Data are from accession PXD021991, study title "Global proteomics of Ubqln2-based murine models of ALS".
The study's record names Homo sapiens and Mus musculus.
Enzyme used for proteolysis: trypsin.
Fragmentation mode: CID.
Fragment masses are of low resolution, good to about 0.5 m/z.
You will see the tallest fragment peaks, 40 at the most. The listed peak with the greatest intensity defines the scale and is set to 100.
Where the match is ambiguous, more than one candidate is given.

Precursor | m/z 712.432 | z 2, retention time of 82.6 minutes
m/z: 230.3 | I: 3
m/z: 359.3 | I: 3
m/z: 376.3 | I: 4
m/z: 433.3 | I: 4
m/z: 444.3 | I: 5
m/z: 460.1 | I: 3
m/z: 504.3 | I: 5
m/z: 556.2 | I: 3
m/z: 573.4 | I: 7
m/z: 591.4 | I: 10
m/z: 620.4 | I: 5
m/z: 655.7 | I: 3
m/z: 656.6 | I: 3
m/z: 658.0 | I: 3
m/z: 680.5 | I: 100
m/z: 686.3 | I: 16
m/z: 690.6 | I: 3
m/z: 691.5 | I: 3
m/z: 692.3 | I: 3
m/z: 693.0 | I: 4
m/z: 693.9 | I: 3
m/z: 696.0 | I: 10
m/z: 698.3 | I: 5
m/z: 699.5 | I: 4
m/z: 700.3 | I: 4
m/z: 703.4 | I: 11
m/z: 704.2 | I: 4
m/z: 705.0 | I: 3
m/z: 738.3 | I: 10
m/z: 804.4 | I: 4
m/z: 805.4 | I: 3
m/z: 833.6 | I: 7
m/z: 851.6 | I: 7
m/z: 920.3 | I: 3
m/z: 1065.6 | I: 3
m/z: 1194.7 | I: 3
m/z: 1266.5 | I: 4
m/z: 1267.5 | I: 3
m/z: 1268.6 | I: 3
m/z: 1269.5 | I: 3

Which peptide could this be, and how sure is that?
1. (+229.16)-ETLLFSAGK(+229.16) (0.99)

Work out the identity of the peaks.
376.3 (y1), 433.3 (y2), 460.1 (b2), 504.3 (y3), 591.4 (y4), 686.3 (b4), 703.4 (p-H2O++), 738.3 (y5), 851.6 (y6), 1065.6 (y8)

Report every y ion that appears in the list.
y1, y2, y3, y4, y5, y6 and y8.

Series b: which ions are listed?
b2 and b4.

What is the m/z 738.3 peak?
At m/z 738.3: y5, corresponding to the last 5 residues (FSAGK), charge 1+.